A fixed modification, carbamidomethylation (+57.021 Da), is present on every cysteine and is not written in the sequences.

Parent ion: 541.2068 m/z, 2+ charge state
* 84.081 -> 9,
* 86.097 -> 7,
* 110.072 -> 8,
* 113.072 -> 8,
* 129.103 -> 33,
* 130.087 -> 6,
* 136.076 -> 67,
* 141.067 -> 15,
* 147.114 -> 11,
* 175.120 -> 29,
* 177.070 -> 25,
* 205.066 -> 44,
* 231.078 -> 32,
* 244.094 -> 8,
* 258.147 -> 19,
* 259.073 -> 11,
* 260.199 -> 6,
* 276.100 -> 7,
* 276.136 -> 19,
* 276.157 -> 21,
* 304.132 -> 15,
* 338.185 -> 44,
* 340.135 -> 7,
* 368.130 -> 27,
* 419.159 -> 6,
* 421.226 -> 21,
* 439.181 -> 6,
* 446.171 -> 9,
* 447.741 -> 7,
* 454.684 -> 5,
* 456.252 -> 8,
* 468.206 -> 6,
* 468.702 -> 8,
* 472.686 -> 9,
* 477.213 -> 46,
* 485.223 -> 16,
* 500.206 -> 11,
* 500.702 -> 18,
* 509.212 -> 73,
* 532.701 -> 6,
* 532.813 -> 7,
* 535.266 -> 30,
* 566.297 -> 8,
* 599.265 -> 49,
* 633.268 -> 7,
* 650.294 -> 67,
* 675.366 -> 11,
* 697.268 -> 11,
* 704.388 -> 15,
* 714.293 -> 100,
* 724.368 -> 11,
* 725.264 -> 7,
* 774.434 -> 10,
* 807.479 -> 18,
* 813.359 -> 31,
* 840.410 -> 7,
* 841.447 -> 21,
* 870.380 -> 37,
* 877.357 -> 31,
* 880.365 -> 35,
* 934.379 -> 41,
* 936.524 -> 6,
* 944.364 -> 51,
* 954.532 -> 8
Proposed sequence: M(ox)GYDNM(ox)YR 99%
Modified residues: oxidation on M1 and oxidation on M6
Calculated mass: 1080.4005 Da
Intensity explained: 57%
Order taken from the database: none
Matched peaks:
136.076	imm. Y
141.067	b2-CH4SO+
175.120	y1+
177.070	a2+
205.066	b2+
304.132	b3-CH4SO+
338.185	y2+
340.135	a3+
368.130	b3+
419.159	b4-CH4SO+
439.181	y6++
485.223	y3+
509.212	precursor-CH4SO++
532.701	precursor-NH3++
535.266	y4-CH4SO+
599.265	y4+
650.294	y5-CH4SO+
697.268	y5-NH3+
714.293	y5+
813.359	y6-CH4SO+
870.380	y7-CH4SO+
877.357	y6+
934.379	y7+
Likely also present: KLHTLVDEK/2 at m/z 541.81, with y1+ 147.114, y2+ 276.157, y6+ 704.388, b7+ 807.479, y7+ 841.447, b8+ 936.524, y8+ 954.532

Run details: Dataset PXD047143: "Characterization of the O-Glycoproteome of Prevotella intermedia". The material is from Prevotella intermedia ATCC 25611 = DSM 20706. Conditions of this sample: strain: ATCC 25611. enzyme=trypsin. Instrument: Orbitrap Fusion Lumos.